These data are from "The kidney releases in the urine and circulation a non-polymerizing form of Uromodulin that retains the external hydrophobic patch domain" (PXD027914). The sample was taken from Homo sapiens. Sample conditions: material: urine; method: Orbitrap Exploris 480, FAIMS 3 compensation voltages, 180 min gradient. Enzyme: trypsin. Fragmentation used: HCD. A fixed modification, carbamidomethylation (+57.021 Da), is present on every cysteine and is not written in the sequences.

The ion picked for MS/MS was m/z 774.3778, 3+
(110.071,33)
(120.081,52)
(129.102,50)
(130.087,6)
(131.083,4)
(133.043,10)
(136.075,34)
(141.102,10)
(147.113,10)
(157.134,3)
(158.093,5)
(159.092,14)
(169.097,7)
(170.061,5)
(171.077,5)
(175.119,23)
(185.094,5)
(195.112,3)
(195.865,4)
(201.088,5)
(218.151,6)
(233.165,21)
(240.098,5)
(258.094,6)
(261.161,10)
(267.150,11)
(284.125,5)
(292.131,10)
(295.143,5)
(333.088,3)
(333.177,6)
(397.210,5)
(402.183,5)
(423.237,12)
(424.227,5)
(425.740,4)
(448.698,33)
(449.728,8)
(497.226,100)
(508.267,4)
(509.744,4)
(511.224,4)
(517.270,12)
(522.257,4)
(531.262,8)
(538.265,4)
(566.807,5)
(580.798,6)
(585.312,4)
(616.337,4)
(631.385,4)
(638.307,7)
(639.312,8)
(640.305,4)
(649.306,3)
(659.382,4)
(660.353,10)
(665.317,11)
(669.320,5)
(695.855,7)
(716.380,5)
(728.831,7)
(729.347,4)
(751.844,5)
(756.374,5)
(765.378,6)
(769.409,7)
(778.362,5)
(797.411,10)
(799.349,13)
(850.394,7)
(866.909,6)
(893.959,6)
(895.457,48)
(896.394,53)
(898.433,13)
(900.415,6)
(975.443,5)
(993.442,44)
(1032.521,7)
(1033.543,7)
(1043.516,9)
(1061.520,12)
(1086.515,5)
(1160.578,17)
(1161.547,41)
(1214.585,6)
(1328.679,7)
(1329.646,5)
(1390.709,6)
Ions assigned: 110.071: immonium H; 120.081: immonium F; 133.043: immonium C(cam); 136.075: immonium Y; 141.102: internal PA-CO; 158.093: y(1)-NH3; 169.097: internal PA; 175.119: y(1); 195.112: internal PP; 233.165: a(2); 261.161: b(2); 423.237: y(3); 424.227: b(3); 448.698: y(7) 2+; 449.728: b(7) 2+; 497.226: y(8) 2+; 522.257: b(8)-H2O 2+; 531.262: b(8) 2+; 538.265: y(4); 580.798: b(9) 2+; 639.312: y(5); 660.353: b(5); 797.411: b(6); 799.349: y(6); 896.394: y(7); 975.443: y(8)-H2O; 993.442: y(8); 1043.516: b(8)-H2O; 1061.520: b(8); 1160.578: b(9); 1161.547: y(10); 1328.679: b(11)
Proposed peptides:
* FLYVHHTYVPAPPCTDFTR 99%
PTMs: only the fixed ones; Formula: C109H153N27O28S; Share of listed intensity explained: 59%; Bond coverage: 14 of 18; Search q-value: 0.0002; Cleavage: one end was not made by the enzyme; Order taken from the database: F1-L2, V4-H5, P10-A11, F17-T18